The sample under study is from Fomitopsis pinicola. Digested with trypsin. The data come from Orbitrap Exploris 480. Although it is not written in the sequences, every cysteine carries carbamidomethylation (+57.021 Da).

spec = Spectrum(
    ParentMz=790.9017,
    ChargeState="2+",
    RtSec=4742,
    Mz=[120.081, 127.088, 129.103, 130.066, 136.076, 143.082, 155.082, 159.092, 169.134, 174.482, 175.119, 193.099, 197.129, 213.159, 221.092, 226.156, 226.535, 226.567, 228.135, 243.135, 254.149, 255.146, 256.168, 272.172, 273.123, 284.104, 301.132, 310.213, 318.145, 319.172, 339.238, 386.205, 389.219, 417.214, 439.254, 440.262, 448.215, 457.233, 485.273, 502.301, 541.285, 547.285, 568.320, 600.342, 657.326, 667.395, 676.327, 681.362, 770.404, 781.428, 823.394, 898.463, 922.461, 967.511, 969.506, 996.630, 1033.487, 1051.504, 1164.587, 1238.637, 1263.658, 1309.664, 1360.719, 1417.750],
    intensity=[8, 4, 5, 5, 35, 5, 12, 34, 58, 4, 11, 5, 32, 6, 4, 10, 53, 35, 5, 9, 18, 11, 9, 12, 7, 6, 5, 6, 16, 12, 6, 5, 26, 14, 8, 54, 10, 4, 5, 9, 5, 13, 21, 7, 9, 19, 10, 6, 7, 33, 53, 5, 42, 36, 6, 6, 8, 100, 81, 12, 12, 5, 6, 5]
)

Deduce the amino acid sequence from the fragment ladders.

The precursor at m/z 790.9017, charge 2+, has a neutral mass of 1579.789 Da.

y series (read from the C-terminus; start 19.018, water plus a proton):
y1 175.119: +156.101 = R
y3 319.172: +144.053 = a mass that would fit G + S
y4 448.215: +129.043 = E
y5 547.285: +99.070 = V
y6 676.327: +129.042 = E
y7 823.394: +147.067 = F
y8 922.461: +99.067 = V
y9 1051.504: +129.043 = E
y10 1164.587: +113.083 = L/I
y11 1263.658: +99.071 = V
y12 1360.719: +97.061 = P
Subtract the last y ion from the whole peptide (MH+): 220.08 = a mass that would fit G + Y

b fragments, read from the N-terminus, starting with one proton (1.007):
b2 221.092: +220.085 = a mass that would fit G + Y
b3 318.145: +97.053 = P
b4 417.214: +99.069 = V

Result: (220.085 Da)PVLEVFEVE(144.053 Da)R, incomplete where a mass is shown. I and L are not distinguished.

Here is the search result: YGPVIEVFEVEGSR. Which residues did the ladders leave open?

The gap of 220.085 is YG, calculated 220.085.
The gap of 144.053 is GS, calculated 144.053.
Peptide mass: 1579.788 Da (calculated).

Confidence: very strong
Peaks accounted for:
175.119	y1
319.172	y3
448.215	y4
547.285	y5
676.327	y6
823.394	y7
922.461	y8
1051.504	y9
1164.587	y10
1263.658	y11
1360.719	y12
221.092	b2
318.145	b3
417.214	b4
1033.487	y9-H2O
193.099	a2
389.219	a4
127.088	internal GP-CO
155.082	internal GP
169.134	internal PV-CO
197.129	internal PV
213.159	internal VI
243.135	internal IE
254.149	internal GPV
310.213	internal PVI
439.254	internal PVIE
120.081	imm(F)
136.076	imm(Y)
Looks chimeric with: AALESGQLAGYAGDVWNVQPAPR (3+, m/z 790.73): b2 143.082, b3 256.168, y2 272.172, y4 440.262, y5 568.320, b8 770.404, y7 781.428, b10 898.463, y8 967.511, y12 1309.664